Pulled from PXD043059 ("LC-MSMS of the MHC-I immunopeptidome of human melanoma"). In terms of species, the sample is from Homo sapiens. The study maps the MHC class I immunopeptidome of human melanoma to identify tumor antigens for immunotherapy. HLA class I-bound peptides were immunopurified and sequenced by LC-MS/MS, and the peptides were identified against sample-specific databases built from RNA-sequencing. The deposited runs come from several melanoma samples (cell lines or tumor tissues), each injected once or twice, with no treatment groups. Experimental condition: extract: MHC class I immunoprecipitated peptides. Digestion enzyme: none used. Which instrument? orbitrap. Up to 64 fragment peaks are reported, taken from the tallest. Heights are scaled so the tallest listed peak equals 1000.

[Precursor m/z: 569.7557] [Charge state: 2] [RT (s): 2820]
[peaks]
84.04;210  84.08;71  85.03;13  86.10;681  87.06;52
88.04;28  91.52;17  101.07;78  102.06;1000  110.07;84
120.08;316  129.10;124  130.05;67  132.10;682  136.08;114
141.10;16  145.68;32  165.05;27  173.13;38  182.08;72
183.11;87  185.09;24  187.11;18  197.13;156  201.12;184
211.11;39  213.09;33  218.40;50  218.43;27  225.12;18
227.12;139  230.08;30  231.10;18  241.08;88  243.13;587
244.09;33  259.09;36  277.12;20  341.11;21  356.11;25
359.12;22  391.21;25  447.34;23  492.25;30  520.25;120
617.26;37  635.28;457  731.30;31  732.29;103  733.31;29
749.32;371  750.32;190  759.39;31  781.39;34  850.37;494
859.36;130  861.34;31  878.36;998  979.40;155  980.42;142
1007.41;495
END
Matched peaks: 132.10 = y1, 391.21 = b3, 520.25 = b4, 635.28 = b5, 749.32 = b6, 878.36 = b7, 1007.41 = b8, 243.13 = y2-H2O, 227.12 = b2-NH3, 617.26 = b5-H2O, 732.29 = b6-NH3, 861.34 = b7-NH3, 492.25 = a4, 850.37 = a7, 230.08 = internal-DN, 231.10 = internal-EE-CO, 241.08 = internal-EE-H2O, 244.09 = internal-NE, 259.09 = internal-EE, 277.12 = internal-FE, 86.10 = imm(L/I), 87.06 = imm(N), 88.04 = imm(D), 102.06 = imm(E), 120.08 = imm(F)
Rank 1: SRFEDNEEL (very high)
Mods: none | Chemical formula: C47H71N13O20 | Theoretical neutral mass: 1137.4938 Da | Explained intensity: 74% | Backbone bonds with an ion: 6 of 8 | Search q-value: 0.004 | Protein: N-acetylglucosamine-1-phosphotransferase subunits alpha/beta (GNPTAB, Q3T906) | Location: 321-329 | Observed mass: 1137.497 Da | Stretches of unproven order: S1-F3